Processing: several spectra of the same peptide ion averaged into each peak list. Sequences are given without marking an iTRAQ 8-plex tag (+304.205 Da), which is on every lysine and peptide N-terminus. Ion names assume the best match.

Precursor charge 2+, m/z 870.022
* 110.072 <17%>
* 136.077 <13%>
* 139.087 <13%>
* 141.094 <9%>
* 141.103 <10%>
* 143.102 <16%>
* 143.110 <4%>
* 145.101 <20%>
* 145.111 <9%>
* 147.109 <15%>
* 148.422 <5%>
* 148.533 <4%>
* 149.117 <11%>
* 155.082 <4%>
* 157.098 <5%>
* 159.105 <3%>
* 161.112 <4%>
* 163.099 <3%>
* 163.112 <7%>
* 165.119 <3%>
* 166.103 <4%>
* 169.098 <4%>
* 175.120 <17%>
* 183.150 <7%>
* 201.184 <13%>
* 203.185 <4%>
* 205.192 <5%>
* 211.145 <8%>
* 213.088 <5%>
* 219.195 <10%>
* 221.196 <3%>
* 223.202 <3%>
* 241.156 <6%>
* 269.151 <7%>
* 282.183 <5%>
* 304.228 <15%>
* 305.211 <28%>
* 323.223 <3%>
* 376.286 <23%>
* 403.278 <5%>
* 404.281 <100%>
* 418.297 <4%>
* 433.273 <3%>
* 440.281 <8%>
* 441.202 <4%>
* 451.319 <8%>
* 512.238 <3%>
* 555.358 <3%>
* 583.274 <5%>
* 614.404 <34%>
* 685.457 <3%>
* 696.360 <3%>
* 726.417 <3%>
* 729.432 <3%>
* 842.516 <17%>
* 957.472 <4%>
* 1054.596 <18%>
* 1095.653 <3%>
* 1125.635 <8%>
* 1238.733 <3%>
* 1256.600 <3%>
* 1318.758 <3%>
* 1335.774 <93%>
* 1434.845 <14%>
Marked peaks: 175.120 [y1+ +R] | 729.432 [y7+] | 842.516 [y8+ +I] | 1054.596 [y10+ +PD] | 1238.733 [y12+ +LA] | 1335.774 [y13+ +P] | 404.281 [b1+ +V] | 685.457 [b4+ +PLA] | 1125.635 [b8+] | 1318.758 [y13-NH3+] | 376.286 [a1+] | 141.103 [internal-AP-CO] | 169.098 [internal-AP] | 183.150 [internal-PL-CO] | 211.145 [internal-PL] | 213.088 [internal-PD] | 282.183 [internal-PLA] | 441.202 [internal-PDID] | 512.238 [internal-PDIDA] | 583.274 [internal-PDIDAA] | 305.211 [whole tag]
Leading candidate: VPLAPDIDAAIIAR
How sure: very strong
PTMs: only the fixed ones
Molecular formula: C72[13C]7H135N20[15N]O22
Monoisotopic mass: 1738.0296 Da
Matched intensity: 53%
From protein: ATP-dependent zinc metalloprotease FtsH (ftsH, P0AAI3)
Position in protein: 338-351
Species: Escherichia coli
Order taken from the database: L3-A4, P5-D6, A9-A13

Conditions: Taxon: Escherichia coli. Peptides were fragmented with HCD.